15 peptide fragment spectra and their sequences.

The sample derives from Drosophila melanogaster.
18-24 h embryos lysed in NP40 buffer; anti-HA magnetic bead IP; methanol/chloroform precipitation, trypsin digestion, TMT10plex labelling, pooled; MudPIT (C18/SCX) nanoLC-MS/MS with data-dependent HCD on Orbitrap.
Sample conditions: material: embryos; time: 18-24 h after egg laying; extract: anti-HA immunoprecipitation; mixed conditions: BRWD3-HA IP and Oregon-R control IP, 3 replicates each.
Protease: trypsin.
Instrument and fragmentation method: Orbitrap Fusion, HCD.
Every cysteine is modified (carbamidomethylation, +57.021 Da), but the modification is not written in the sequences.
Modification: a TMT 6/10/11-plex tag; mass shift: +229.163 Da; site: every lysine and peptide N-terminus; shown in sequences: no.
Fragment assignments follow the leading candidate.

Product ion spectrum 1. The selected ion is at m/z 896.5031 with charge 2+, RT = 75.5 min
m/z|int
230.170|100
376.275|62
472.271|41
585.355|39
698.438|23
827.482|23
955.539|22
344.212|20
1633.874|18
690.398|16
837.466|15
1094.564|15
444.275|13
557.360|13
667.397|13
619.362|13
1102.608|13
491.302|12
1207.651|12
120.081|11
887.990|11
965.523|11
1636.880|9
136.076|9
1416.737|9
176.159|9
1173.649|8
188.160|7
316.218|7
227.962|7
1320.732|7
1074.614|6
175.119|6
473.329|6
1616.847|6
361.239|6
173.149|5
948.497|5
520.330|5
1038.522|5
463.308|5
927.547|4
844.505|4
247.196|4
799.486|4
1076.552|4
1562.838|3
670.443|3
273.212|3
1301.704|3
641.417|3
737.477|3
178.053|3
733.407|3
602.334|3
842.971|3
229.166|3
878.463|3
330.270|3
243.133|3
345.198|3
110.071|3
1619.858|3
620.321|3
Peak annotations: y_1 +K 376.275, y_2 +D 491.302, y_3 +Q 619.362, y_4 +A 690.398, y_5 +F 837.466, y_6 +Q 965.523, y_7 +E 1094.564, y_8 +L 1207.651, y_9 +L 1320.732, b_1 +N 344.212, b_2 +Q 472.271, b_3 +L 585.355, b_4 +L 698.438, b_5 +E 827.482, b_6 +Q 955.539, b_7 +F 1102.608, b_8 +A 1173.649, b_9 +Q 1301.704, b_10 +D 1416.737, y_3-17 602.334, y_6-17 948.497, y_7-18 1076.552, a_1 316.218, a_2 444.275, a_3 557.360, a_4 670.443, a_5 799.486, a_6 927.547, a_7 1074.614, prec-17(2+) 887.990, int LE 243.133, imm F 120.081, tag ion 230.170
Putative peptide: NQLLEQFAQDK
Chance of being right: 99%
Could also be: none
Modifications: only the fixed ones; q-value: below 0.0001

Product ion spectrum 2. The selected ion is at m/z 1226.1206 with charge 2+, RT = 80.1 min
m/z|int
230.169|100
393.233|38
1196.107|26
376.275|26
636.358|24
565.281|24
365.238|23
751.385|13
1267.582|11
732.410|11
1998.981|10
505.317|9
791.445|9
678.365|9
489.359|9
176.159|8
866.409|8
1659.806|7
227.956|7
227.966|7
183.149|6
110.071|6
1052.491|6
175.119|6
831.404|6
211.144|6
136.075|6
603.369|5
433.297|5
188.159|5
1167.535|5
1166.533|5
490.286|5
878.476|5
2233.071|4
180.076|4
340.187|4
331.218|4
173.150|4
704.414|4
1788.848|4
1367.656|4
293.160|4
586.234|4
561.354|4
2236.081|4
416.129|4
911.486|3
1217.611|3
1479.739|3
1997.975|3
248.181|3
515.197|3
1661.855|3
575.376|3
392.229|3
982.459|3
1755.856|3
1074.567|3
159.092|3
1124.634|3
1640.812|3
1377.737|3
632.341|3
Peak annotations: y_1 +K 376.275, y_2 +G 433.297, y_4 +GA 561.354, y_6 +ET 791.445, y_7 +S 878.476, b_1 +T 331.218, y_19-17(2+) 1052.491, tag ion 230.169
Putative peptide: TVGGGDNSFNTFFSETGAGK
Chance of being right: 90%
Could also be: none
Modifications: only the fixed ones; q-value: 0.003

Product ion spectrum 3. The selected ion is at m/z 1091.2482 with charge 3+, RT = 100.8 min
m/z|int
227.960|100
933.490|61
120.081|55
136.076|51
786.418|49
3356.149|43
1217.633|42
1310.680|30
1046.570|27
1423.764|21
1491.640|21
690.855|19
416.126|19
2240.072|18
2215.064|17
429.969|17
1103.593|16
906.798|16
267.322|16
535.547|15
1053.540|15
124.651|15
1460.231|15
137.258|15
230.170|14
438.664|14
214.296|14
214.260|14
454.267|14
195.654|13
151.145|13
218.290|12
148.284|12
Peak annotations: y_9 1053.540, y_12 +GSL 1310.680, y_13 +I 1423.764, b_5 786.418, b_6 +F 933.490, b_7 +L 1046.570, b_8 +G 1103.593, b_9 +N 1217.633, imm F 120.081, imm Y 136.076, tag ion 230.170
Putative peptide: QLAEDFLGNYIQINIGSLELSANHNIR
Chance of being right: 90%
Could also be: none
Modifications: only the fixed ones; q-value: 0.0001

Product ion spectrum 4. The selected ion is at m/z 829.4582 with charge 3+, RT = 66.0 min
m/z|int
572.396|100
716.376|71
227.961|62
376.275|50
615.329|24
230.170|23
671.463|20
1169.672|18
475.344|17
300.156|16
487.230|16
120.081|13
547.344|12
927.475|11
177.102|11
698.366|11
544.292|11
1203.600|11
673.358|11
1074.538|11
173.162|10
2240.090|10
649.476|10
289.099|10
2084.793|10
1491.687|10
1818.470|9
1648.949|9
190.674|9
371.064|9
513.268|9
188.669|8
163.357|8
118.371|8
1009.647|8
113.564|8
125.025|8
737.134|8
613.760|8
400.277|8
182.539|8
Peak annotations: y_1 +K 376.275, y_2 +V 475.344, y_3 +P 572.396, y_4 +V 671.463, b_4 544.292, b_5 +A 615.329, b_6 +T 716.376, b_9 +PGG 927.475, b_10 +F 1074.538, b_6-18 698.366, int PGGFQ 487.230, int PSSGAL 513.268, imm F 120.081, tag ion 230.170
Putative peptide: EGGAATPGGFQTPSSGALVPVK
Chance of being right: 90%
Could also be: none
Modifications: only the fixed ones; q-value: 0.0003

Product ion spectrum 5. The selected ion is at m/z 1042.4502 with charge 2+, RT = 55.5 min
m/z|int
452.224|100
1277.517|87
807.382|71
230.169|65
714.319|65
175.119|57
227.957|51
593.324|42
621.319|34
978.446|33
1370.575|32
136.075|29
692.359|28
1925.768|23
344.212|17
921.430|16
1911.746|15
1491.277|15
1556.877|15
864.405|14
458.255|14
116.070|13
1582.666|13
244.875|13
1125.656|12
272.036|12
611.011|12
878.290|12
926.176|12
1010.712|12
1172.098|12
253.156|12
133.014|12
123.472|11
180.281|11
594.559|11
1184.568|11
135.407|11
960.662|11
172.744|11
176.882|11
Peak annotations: y_1 +R 175.119, y_3 +NY 452.224, y_5 +FD 714.319, y_11 1277.517, b_2 +GG 344.212, b_4 +GG 458.255, b_5 +Y 621.319, b_6 +A 692.359, b_7 +D 807.382, b_8 +G 864.405, b_9 +G 921.430, b_10 +G 978.446, b_13 +YND 1370.575, a_5 593.324, imm Y 136.075, tag ion 230.169
Putative peptide: GGGGYADGGGYNDFDNYR
Chance of being right: 99%
Could also be: none
Modifications: only the fixed ones; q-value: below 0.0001

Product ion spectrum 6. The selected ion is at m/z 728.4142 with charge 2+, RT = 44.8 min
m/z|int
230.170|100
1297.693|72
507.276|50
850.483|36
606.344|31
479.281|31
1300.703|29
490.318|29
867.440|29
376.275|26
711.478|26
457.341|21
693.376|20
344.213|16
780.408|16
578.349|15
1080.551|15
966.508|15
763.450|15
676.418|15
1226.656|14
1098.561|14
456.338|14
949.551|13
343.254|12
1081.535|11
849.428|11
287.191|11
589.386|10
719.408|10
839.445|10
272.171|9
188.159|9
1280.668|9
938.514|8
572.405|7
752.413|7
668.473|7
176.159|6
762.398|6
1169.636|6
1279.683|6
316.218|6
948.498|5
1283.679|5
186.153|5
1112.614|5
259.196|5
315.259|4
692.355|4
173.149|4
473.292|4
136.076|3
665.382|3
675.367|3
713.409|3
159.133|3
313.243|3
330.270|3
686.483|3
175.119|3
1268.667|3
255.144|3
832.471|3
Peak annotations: y_1 +K 376.275, y_2 +N 490.318, y_3 +V 589.386, y_4 +S 676.418, y_5 +S 763.450, y_6 +S 850.483, y_7 +V 949.551, y_8 +Y 1112.614, y_9 +G 1169.636, b_1 +G 287.191, b_2 +G 344.213, b_3 +Y 507.276, b_4 +V 606.344, b_5 +S 693.376, b_6 +S 780.408, b_7 +S 867.440, b_8 +V 966.508, b_9 +N 1080.551, y_2-17 473.292, y_6-18 832.471, b_5-18 675.367, b_6-18 762.398, b_7-18 849.428, b_8-18 948.498, a_1 259.196, a_2 316.218, a_3 479.281, a_4 578.349, a_5 665.382, a_6 752.413, a_7 839.445, a_8 938.514, prec-18(2+) 719.408, imm Y 136.076, tag ion 230.170
Putative peptide: GGYVSSSVNK
Chance of being right: 99%
Could also be: none
Modifications: only the fixed ones; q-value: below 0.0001

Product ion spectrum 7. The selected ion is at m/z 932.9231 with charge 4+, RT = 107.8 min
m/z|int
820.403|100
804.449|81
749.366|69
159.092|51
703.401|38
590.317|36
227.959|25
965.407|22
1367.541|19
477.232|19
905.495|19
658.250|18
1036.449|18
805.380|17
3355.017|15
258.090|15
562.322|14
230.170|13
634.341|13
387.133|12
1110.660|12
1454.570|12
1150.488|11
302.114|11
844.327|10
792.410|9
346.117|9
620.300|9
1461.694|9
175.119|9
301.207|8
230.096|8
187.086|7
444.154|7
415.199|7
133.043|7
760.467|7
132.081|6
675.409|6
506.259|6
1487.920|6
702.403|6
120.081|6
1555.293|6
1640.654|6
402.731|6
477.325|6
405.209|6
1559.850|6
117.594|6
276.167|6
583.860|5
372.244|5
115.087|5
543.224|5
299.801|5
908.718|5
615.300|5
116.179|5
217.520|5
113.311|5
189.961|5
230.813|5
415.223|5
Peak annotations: y_1 +R 175.119, y_2 +T 276.167, y_3 +E 405.209, y_4 +T 506.259, y_5 +N 620.300, y_7 +GQ 805.380, y_8 +C 965.407, y_9 +A 1036.449, y_10 +N 1150.488, y_12 +GC 1367.541, y_13 +S 1454.570, y_14 +W 1640.654, b_2 +SC 477.232, b_3 +L 590.317, b_4 +L 703.401, b_5 +T 804.449, b_11 1461.694, a_3 562.322, a_4 675.409, int PC-28 230.096, int PC 258.090, int DW 302.114, int CNA 346.117, int PCE 387.133, int DWI 415.199, int PCEG 444.154, int PCEGV 543.224, int PCEGVD 658.250, imm C(cam) 133.043, imm W 159.092, tag ion 230.170
Putative peptide: SCLLTPCEGVDWIISQWSGCNACGQNTETR
Chance of being right: 99%
Could also be: none
Modifications: only the fixed ones; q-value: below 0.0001

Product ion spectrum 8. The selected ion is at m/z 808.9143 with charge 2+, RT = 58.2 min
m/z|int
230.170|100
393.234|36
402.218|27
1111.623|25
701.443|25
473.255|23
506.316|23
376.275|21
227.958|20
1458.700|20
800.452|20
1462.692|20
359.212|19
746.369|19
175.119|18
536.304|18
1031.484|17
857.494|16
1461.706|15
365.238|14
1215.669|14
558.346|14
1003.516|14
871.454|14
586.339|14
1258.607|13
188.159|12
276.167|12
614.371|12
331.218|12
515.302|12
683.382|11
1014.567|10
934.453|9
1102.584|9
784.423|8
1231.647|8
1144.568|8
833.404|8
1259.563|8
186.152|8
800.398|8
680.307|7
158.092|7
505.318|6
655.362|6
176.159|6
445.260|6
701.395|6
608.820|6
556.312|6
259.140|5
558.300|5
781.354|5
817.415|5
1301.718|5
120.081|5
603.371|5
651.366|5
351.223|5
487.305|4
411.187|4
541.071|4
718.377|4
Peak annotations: y_1 +K 376.275, y_2 +C 536.304, y_4 +TF 784.423, y_5 +S 871.454, y_6 +C 1031.484, y_7 +L 1144.568, y_8 +N 1258.607, b_1 +E 359.212, b_2 +N 473.255, b_3 +L 586.339, b_4 +C 746.369, b_5 +S 833.404, b_6 +T 934.453, a_1 331.218, a_2 445.260, a_3 558.346, a_4 718.377, prec-17(2+) 800.398, imm F 120.081, tag ion 230.170
Putative peptide: ENLCSTFCK
Chance of being right: 99%
Could also be: none
Modifications: only the fixed ones; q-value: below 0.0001

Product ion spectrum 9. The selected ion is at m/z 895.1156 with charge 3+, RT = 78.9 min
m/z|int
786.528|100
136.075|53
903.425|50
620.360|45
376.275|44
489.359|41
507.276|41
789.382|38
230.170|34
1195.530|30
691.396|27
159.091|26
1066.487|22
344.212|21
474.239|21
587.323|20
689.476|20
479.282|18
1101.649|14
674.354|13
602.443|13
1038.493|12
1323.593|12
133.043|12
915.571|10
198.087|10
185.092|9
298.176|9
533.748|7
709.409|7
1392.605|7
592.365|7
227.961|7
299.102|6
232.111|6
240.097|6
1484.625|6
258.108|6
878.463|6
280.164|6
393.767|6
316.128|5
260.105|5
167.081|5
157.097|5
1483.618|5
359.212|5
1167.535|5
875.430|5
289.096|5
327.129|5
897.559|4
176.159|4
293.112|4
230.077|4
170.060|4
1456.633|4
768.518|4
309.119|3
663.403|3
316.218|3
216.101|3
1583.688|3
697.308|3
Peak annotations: y_1 +K 376.275, y_2 +I 489.359, y_3 +I 602.443, y_4 +S 689.476, y_5 +P 786.528, y_5(2+) 393.767, y_6 +E 915.571, y_7 +W 1101.649, b_1 +E 359.212, b_2 +D 474.239, b_3 +I 587.323, b_4 +S 674.354, b_5 +D 789.382, b_6 +N 903.425, b_7 +Y 1066.487, b_8 +E 1195.530, b_9 +Q 1323.593, b_10 +C 1483.618, y_5-18 768.518, y_6-18 897.559, a_6 875.430, a_7 1038.493, a_8 1167.535, int PS-28 157.097, int PS-18 167.081, int PS 185.092, int DN 230.077, int CV-28 232.111, int EQ-18 240.097, int EQ 258.108, int CV 260.105, int PSI-18 280.164, int QC 289.096, int YE 293.112, int PSI 298.176, int WE 316.128, imm C(cam) 133.043, imm Y 136.075, imm W 159.091, tag ion 230.170, b_10 isotope 1484.625
Putative peptide: EDISDNYEQCVWEPSIIK
Chance of being right: 99%
Could also be: none
Modifications: only the fixed ones; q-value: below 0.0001

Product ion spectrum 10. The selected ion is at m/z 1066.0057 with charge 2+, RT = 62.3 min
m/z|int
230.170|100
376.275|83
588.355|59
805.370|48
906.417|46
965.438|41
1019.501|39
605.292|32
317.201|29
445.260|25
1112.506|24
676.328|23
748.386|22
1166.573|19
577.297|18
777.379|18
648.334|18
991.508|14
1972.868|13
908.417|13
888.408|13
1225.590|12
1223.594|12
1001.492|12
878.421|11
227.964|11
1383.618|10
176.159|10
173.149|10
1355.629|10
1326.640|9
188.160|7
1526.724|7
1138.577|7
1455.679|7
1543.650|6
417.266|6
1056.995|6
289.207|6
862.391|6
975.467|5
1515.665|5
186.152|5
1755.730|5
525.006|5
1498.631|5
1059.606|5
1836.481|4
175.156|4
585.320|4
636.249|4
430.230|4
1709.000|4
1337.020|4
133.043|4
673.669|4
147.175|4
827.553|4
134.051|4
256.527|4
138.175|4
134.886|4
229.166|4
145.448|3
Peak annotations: y_1 +K 376.275, y_3 +PD 588.355, y_4 +C 748.386, y_5 +C 908.417, y_6 +G 965.438, y_7 +F 1112.506, y_8 +L 1225.590, y_9 +T 1326.640, y_10 +E 1455.679, y_11 +A 1526.724, b_1 +S 317.201, b_2 +Q 445.260, b_3 +C 605.292, b_4 +A 676.328, b_5 +E 805.370, b_6 +T 906.417, b_7 +L 1019.501, b_8 +F 1166.573, b_9 +G 1223.594, b_10 +C 1383.618, b_11 +C 1543.650, b_13 +PD 1755.730, b_6-18 888.408, b_7-18 1001.492, a_1 289.207, a_2 417.266, a_3 577.297, a_4 648.334, a_5 777.379, a_6 878.421, a_7 991.508, a_8 1138.577, a_10 1355.629, a_11 1515.665, prec-18(2+) 1056.995, imm C(cam) 133.043, tag ion 230.170
Putative peptide: SQCAETLFGCCPDK
Chance of being right: 99%
Could also be: none
Modifications: only the fixed ones; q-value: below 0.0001

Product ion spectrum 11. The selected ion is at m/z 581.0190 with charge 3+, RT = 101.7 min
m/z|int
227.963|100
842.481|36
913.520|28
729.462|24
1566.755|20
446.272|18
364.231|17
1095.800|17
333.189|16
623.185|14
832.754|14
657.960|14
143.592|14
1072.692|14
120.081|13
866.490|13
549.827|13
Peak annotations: y_3 +GTR 333.189, y_4 +L 446.272, y_7 +AVI 729.462, b_6 842.481, b_7 +A 913.520
Putative peptide: VIEGVDAVAVILGTR
Chance of being right: 90%
Could also be: none
Modifications: only the fixed ones; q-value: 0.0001

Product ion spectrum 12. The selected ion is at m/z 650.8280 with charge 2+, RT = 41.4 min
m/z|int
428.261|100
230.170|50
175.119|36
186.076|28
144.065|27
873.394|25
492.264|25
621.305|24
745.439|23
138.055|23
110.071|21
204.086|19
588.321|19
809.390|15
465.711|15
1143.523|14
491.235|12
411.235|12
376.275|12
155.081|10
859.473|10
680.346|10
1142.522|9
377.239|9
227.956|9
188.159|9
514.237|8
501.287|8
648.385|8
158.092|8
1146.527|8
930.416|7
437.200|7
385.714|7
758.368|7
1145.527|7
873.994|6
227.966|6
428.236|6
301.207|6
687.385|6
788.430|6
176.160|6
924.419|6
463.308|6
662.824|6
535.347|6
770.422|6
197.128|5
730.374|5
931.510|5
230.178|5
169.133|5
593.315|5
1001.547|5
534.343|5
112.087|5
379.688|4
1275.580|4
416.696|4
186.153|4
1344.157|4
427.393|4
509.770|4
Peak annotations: y_1 +R 175.119, y_4 +GPV 428.261, y_6 +HD 680.346, y_7 +E 809.390, y_8 +D 924.419, b_1 +F 377.239, b_2 +D 492.264, b_3 +E 621.305, b_4 +H 758.368, b_4(2+) 379.688, b_5 +D 873.394, b_5(2+) 437.200, b_6 +G 930.416, b_6(2+) 465.711, b_7(2+) +P 514.237, y_1-17 158.092, y_4-17 411.235, a_3 593.315, a_4 730.374, int GP 155.081, int PV-28 169.133, int PV 197.128, imm H 110.071, imm R-17 112.087, tag ion 230.170
Putative peptide: FDEHDGPVR
Chance of being right: 99%
Could also be: none
Modifications: only the fixed ones; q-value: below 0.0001

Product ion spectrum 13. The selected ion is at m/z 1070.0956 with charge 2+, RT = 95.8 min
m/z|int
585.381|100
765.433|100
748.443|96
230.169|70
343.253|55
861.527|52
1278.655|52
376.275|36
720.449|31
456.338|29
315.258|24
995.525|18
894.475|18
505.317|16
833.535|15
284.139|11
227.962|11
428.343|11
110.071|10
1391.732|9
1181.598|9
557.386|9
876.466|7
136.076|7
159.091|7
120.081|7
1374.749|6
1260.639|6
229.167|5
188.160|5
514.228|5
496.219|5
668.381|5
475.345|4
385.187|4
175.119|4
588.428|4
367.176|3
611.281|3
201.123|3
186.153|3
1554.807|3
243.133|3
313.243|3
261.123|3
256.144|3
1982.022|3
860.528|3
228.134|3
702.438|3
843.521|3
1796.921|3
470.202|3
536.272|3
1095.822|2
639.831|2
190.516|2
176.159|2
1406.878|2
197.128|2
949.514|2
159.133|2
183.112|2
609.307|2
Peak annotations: y_1 +K 376.275, y_2 +E 505.317, y_3 +Y 668.381, y_4 +P 765.433, y_5 +E 894.475, y_6 +T 995.525, y_7 +W 1181.598, y_8 +P 1278.655, y_8(2+) 639.831, y_9 +L 1391.732, y_10 +Y 1554.807, y_12 +IE 1796.921, b_1 +L 343.253, b_2 +I 456.338, b_3 +E 585.381, b_4 +Y 748.443, b_5 +L 861.527, b_9 1374.749, y_5-18 876.466, y_8-18 1260.639, b_5-18 843.521, a_1 315.258, a_2 428.343, a_3 557.386, a_4 720.449, a_5 833.535, int IE 243.133, int PW-28 256.144, int PY 261.123, int PW 284.139, int PWT-18 367.176, int PWT 385.187, int PWTE 514.228, int PWTEP 611.281, imm Y 136.076, imm W 159.091, tag ion 230.169
Putative peptide: LIEYLPWTEPYEK
Chance of being right: 99%
Could also be: none
Modifications: only the fixed ones; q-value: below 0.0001

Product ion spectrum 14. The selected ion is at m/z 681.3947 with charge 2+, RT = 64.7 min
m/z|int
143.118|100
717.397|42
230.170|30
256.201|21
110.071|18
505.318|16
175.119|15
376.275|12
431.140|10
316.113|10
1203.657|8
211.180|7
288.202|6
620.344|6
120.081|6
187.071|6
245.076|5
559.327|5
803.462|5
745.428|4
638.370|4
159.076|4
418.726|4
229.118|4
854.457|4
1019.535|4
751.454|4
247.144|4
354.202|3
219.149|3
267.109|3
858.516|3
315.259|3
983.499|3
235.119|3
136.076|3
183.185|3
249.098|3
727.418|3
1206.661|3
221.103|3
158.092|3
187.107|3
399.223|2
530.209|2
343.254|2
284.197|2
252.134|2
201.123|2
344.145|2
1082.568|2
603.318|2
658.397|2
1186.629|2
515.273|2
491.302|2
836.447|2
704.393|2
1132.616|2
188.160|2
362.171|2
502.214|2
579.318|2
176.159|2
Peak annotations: y_1 +R 175.119, y_6 704.393, y_7 +V 803.462, y_9 +TD 1019.535, b_1 +I 343.254, b_3 +TD 559.327, b_4 +V 658.397, b_5 +S 745.428, b_6 +L 858.516, y_1-17 158.092, b_5-18 727.418, a_1 315.259, tag ion 230.170
Putative peptide: ITDVSLISER
Chance of being right: 90%
Could also be: none
Modifications: only the fixed ones; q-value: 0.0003

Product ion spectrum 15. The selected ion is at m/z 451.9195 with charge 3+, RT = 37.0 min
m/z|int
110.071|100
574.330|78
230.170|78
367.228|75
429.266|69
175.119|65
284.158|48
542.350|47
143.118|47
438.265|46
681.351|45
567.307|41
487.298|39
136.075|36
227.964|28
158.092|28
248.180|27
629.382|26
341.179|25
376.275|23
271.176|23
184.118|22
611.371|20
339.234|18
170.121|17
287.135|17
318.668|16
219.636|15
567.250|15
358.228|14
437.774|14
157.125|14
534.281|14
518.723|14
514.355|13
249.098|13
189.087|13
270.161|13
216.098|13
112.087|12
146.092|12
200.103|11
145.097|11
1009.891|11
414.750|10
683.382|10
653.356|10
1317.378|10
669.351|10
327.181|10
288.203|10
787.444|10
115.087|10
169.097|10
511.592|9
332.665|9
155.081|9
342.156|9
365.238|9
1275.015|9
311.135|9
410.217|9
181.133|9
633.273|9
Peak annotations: y_1 +R 175.119, y_2 +L 288.203, y_4 +AQ 487.298, y_5 +S 574.330, y_7 +NV 787.444, b_1 +H 367.228, b_1(2+) 184.118, b_2 +A 438.265, b_2(2+) 219.636, b_3 +E 567.307, b_3(2+) 284.158, b_4 +N 681.351, b_4(2+) 341.179, y_1-17 158.092, y_2-17 271.176, b_4-17(2+) 332.665, a_1 339.234, a_4 653.356, int AQ 200.103, int SAQ 287.135, imm H 110.071, imm R-17 112.087, tag ion 230.170
Putative peptide: HAENVSAQLR
Chance of being right: 99%
Could also be: none
Modifications: only the fixed ones; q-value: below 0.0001